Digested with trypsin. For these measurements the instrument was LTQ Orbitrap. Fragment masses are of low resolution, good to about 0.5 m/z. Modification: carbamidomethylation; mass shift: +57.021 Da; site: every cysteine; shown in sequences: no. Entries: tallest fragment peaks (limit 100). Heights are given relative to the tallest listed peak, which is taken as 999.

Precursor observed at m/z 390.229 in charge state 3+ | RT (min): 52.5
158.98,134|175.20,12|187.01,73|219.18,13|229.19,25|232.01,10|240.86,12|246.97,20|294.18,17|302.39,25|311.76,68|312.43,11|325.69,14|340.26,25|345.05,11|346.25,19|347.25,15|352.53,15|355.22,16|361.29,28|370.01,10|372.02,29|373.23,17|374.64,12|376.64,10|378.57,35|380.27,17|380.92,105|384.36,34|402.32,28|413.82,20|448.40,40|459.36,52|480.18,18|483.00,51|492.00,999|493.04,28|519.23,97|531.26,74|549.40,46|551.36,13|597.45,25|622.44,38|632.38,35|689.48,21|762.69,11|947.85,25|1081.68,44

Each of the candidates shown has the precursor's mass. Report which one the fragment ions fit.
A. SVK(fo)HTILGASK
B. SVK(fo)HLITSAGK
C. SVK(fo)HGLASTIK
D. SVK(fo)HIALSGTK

C - SVK(fo)HGLASTIK. Matched fragment ions of the b and y series: 9 for A, 10 for B, 13 for C and 8 for D.

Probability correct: 85%
Interpreted peaks: 448.40: y4; 519.23: y5; 689.48: y7; 413.82: y8^2; 492.00: y9^2; 1081.68: y10; 187.01: b2; 158.98: a2; 384.36: precursor-18^3